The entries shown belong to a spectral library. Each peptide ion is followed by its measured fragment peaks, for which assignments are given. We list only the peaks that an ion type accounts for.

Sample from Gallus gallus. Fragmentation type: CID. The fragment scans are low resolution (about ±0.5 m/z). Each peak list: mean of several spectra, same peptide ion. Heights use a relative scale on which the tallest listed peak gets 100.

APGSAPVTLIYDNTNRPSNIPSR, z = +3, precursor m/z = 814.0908
(1029.30 100.00) <y18++>
(790.80 39.55) <y22+++>
(1136.90 32.81) <y21++>
(1064.90 16.67) <y19++>
(628.60 10.32) <y11++>
(931.30 7.70) <y16++>
(1108.40 6.81) <y20++>
(767.70 4.87) <y13++>
(880.80 4.45) <y15++>
(1185.60 2.61) <b12+>
(366.20 2.60) <b5-H2O+>
(384.20 2.55) <b5+>
(980.80 2.41) <y17++>
Conf.: firm

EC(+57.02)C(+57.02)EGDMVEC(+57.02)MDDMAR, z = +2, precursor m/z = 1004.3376
(898.40 100.00) <y7+>
(1027.40 84.42) <y8+>
(733.10 62.06) <b6-H2O+>
(1126.40 60.74) <y9+>
(864.10 58.20) <b7-H2O+>
(981.20 42.92) <b8+>
(1257.40 35.67) <y10+>
(1028.40 32.69) <y8+ iso1>
(1429.50 30.83) <y12+>
(899.40 29.86) <y7+ iso1>
(738.40 28.71) <y6+>
(607.30 28.49) <y5+>
(1127.50 25.20) <y9+ iso1>
(1110.20 18.93) <b9+>
(860.10 18.23) <y14++>
(492.30 18.09) <y4+>
(1430.50 16.91) <y12+ iso1>
(1258.50 16.71) <y10+ iso1>
(865.10 16.66) <b7-H2O+ iso1>
(734.10 15.12) <b6-H2O+ iso1>
(1092.20 14.86) <b9-H2O+>
(982.20 14.61) <b8+ iso1>
(882.30 12.71) <b7+>
(377.30 11.66) <y3+>
(1372.50 11.11) <y11+>
(715.10 11.05) <y12++>
(881.40 9.67) <y7-NH3+>
(1558.50 9.00) <y13+>
(561.10 8.85) <b4-H2O+>
(1833.40 8.31) <b15+>
(1516.30 8.00) <b12+>
(739.40 7.54) <y6+ iso1>
(1401.30 7.51) <b11+>
(1111.30 7.11) <b9+ iso1>
(432.10 7.02) <b3-H2O+>
(1631.30 6.30) <b13+>
(1718.60 6.27) <y14+>
(1834.40 6.18) <b15+ iso1>
(1270.30 5.94) <b10+>
(1093.20 5.86) <b9-H2O+ iso1>
(751.20 5.83) <b6+>
(608.40 5.70) <y5+ iso1>
(1559.50 5.02) <y13+ iso1>
(1762.40 4.70) <b14+>
(618.10 4.54) <b5-H2O+>
(1517.30 4.42) <b12+ iso1>
(880.40 4.12) <y7-H2O+>
Conf.: firm

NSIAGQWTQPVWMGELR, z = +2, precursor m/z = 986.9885
(791.40 100.00) <y6+>
(1216.60 87.13) <y10+>
(968.40 82.72) <b9-H2O+>
(1402.70 69.91) <y11+>
(1115.60 69.80) <y9+>
(605.40 59.10) <y5+>
(1217.60 38.61) <y10+ iso1>
(1403.70 38.06) <y11+ iso1>
(1182.40 34.17) <b11+>
(474.40 32.12) <y4+>
(1587.70 30.32) <y13+>
(1116.60 28.71) <y9+ iso1>
(792.50 27.20) <y6+ iso1>
(1368.50 25.65) <b12+>
(1499.50 24.72) <b13+>
(757.30 24.42) <b7+>
(740.40 21.45) <b7-NH3+>
(841.40 21.12) <b8-NH3+>
(886.70 19.88) <y15++>
(830.10 19.78) <y14++>
(1588.80 19.22) <y13+ iso1>
(1165.50 18.67) <b11-NH3+>
(1658.80 17.96) <y14+>
(840.40 16.93) <b8-H2O+>
(1164.50 16.91) <b11-H2O+>
(858.40 16.23) <b8+>
(1500.60 15.26) <b13+ iso1>
(739.40 14.99) <b7-H2O+>
(1183.50 14.73) <b11+ iso1>
(1351.60 14.34) <b12-NH3+>
(1369.60 13.91) <b12+ iso1>
(1659.80 11.61) <y14+ iso1>
(1350.50 11.12) <b12-H2O+>
(1098.60 11.05) <y9-NH3+>
(1482.60 10.86) <b13-NH3+>
(1798.70 10.77) <b16+>
(606.40 10.60) <y5+ iso1>
(785.50 10.60) <y13-H2O++>
(571.30 10.43) <b6+>
(553.30 9.65) <b6-H2O+>
(1481.60 9.47) <b13-H2O+>
(1685.60 9.44) <b15+>
(288.30 9.38) <y2+>
(1530.70 8.74) <y12+>
(1799.80 8.59) <b16+ iso1>
(774.50 7.96) <y6-NH3+>
(1686.60 6.82) <b15+ iso1>
(890.50 6.74) <y7+>
Conf.: firm

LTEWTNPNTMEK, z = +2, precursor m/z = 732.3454
(719.30 100.00) <y6+>
(833.40 58.20) <y7+>
(934.40 52.49) <y8+>
(1120.40 31.01) <y9+>
(720.40 24.54) <y6+ iso1>
(935.40 17.49) <y8+ iso1>
(834.40 16.60) <y7+ iso1>
(723.50 13.53) <p-H2O++>
(1121.50 13.53) <y9+ iso1>
(613.20 12.20) <b5-H2O+>
(616.50 11.81) <y10-H2O++>
(1249.50 11.40) <y10+>
(625.40 11.15) <y10++>
(631.20 10.48) <b5+>
(530.20 9.19) <b4+>
(701.40 7.20) <y6-H2O+>
(502.30 6.39) <a4+>
(1317.40 5.97) <b11+>
(326.20 5.80) <b3-H2O+>
(407.30 5.71) <y3+>
(1250.50 5.64) <y10+ iso1>
(675.80 4.85) <y11++>
(508.30 4.70) <y4+>
(1102.40 3.94) <y9-H2O+>
(614.30 3.78) <b5-H2O+ iso1>
(344.10 3.58) <b3+>
(1188.40 3.50) <b10+>
(622.30 3.48) <y5+>
(1300.40 3.18) <b11-NH3+>
(512.30 3.17) <b4-H2O+>
(1318.50 3.16) <b11+ iso1>
(1299.40 3.10) <b11-H2O+>
(1057.40 3.09) <b9+>
(276.20 3.08) <y2+>
(632.30 2.82) <b5+ iso1>
(603.30 2.65) <a5+>
(1171.40 2.61) <b10-NH3+>
(1040.40 2.59) <b9-NH3+>
(1170.40 2.58) <b10-H2O+>
(560.90 2.50) <y9++>
(745.30 2.43) <b6+>
(316.20 2.36) <a3+>
(417.20 2.33) <y7++>
(816.40 2.33) <y7-NH3+>
Conf.: firm